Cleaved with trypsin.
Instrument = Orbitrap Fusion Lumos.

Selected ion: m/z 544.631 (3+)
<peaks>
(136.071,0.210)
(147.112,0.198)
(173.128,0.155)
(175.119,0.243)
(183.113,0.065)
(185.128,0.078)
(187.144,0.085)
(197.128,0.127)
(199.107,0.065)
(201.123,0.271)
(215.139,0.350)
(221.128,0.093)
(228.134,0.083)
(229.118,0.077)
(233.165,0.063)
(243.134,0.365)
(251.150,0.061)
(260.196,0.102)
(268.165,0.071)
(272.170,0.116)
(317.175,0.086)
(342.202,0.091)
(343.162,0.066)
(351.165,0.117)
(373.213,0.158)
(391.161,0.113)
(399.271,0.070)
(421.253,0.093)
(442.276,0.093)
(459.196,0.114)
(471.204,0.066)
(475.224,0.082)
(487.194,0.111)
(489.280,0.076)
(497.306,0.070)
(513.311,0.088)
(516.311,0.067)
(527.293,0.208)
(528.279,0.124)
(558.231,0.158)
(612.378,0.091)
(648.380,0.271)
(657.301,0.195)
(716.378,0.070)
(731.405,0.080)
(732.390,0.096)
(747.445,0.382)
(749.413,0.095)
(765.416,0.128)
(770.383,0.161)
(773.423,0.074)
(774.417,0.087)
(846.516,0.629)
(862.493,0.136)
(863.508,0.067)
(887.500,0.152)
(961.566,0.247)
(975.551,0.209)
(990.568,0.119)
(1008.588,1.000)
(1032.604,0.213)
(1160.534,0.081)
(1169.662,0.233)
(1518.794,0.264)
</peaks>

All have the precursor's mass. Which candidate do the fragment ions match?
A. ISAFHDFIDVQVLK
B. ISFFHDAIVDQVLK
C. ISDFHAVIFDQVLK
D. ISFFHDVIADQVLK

It is C, ISDFHAVIFDQVLK. The b and y ions that match come to 6 for A, 5 for B, 11 for C and 5 for D.

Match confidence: 99%
Peaks accounted for:
| m/z | ion |
|---|---|
| 147.112 | y1 |
| 173.128 | a2 |
| 183.113 | b2-H2O |
| 201.123 | b2 |
| 260.196 | y2 |
| 343.162 | int(DQV) |
| 391.161 | int(FDQ) |
| 487.194 | int(SDFH) |
| 716.378 | y12 2+ |
| 731.405 | y6-H2O |
| 732.390 | y6-NH3 |
| 749.413 | y6 |
| 770.383 | b7 |
| 862.493 | y7 |
| 961.566 | y8 |
| 1032.604 | y9 |
| 1169.662 | y10 |
| 1518.794 | y13 |
Apparently also in the isolation window: LEVVNIFVR [z=2] - y1 175.119, b2 243.134, b3 342.202, y3 421.253, y5 648.380, y6 747.445, y7 846.516, y8 975.551